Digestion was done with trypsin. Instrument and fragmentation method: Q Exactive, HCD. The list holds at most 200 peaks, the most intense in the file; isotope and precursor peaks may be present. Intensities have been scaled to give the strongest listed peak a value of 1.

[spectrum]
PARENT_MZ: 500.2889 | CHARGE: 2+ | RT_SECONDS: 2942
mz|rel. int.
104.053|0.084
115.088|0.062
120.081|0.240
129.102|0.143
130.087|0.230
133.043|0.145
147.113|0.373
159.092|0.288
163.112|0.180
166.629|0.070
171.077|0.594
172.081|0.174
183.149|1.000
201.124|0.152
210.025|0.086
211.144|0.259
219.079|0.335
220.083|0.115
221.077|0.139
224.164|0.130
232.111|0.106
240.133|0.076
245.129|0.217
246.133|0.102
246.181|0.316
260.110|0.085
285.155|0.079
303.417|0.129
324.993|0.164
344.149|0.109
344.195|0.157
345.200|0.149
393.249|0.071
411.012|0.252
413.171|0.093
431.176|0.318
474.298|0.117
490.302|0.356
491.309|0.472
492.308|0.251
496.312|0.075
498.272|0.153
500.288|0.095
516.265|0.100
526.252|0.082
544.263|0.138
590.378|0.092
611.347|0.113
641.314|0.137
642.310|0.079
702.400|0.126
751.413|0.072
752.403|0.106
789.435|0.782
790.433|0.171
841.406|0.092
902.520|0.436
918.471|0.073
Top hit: PLSIDDIVK (firm)
Modifications: none; Error: -1.6 ppm; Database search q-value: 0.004; Neutral mass: 998.563 Da; Residues the ladder does not order: I4-D5
Labelled peaks:
a2 183.149
y7 789.435
y8 902.520
y1 147.113
internal SIDD 431.176
y2 246.181
b2 211.144
y1-NH3 130.087
y7 isotope 790.433
y1-H2O 129.102
b6 641.314
y6 702.400
y4 474.298
prec 2+ 500.288
b4-H2O 393.249